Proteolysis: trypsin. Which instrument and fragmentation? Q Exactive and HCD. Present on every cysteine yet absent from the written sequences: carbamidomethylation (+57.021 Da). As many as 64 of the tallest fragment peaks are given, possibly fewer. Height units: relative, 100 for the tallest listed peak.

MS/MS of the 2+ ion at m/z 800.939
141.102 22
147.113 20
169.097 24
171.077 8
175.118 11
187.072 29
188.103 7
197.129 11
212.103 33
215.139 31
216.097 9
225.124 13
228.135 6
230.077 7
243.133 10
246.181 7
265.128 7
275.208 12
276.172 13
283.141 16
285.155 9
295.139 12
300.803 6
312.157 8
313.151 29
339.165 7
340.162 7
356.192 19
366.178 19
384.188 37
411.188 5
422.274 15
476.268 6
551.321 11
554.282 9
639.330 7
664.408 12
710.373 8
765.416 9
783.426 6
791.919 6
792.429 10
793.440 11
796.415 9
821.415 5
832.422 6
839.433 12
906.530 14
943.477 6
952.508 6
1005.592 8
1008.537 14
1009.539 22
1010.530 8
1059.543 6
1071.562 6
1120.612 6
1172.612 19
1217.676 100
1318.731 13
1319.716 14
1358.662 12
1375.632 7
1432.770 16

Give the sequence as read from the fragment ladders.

The precursor is at m/z 800.939, its charge is 2+, and its neutral mass is 1599.863 Da.

y ladder, starting at 19.018 for water plus a proton, read from the C-terminus:
y1 147.113: +128.095 = K
y2 275.208: +128.095 = K
y3 422.274: +147.066 = F
y4 551.321: +129.047 = E
y5 664.408: +113.087 = L/I
y6 793.440: +129.032 = E
y7 906.530: +113.090 = L/I
y8 1005.592: +99.062 = V
y9 1120.612: +115.020 = D
y10 1217.676: +97.064 = P
y11 1318.731: +101.055 = T
y12 1432.770: +114.039 = N
The last y ion falls 168.10 short of MH+, which corresponds to maybe A + P; order not shown

From a start of one proton (1.007), the b ions read from the N-terminal end:
b2 169.097: +168.090 = maybe A + P; order not shown
b3 283.141: +114.044 = N
b4 384.188: +101.047 = T

That gives [168.090]NTPDVLELEFKK; these steps do not settle the rest. L stands for leucine or isoleucine, which have the same mass.

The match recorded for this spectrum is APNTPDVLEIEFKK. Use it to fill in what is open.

168.090: AP, 168.090 by calculation
Calculated mass 1599.851 Da; observed 1599.863 Da.

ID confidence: very likely, 90%
Annotation: [(147.113, "y1"), (275.208, "y2"), (422.274, "y3"), (551.321, "y4"), (664.408, "y5"), (793.440, "y6"), (906.530, "y7"), (1005.592, "y8"), (1120.612, "y9"), (1217.676, "y10"), (1318.731, "y11"), (1432.770, "y12"), (765.416, "y13²⁺"), (169.097, "b2"), (283.141, "b3"), (384.188, "b4"), (265.128, "b3-H2O"), (366.178, "b4-H2O"), (141.102, "a2"), (356.192, "a4"), (791.919, "prec-H2O²⁺"), (792.429, "prec-NH3²⁺"), (188.103, "int NT-CO"), (212.103, "int PN"), (215.139, "int LE-CO"), (216.097, "int NT"), (225.124, "int LE-H2O"), (243.133, "int LE"), (276.172, "int FK"), (295.139, "int PNT-H2O"), (312.157, "int PDV"), (313.151, "int PNT"), (554.282, "int PDVLE")]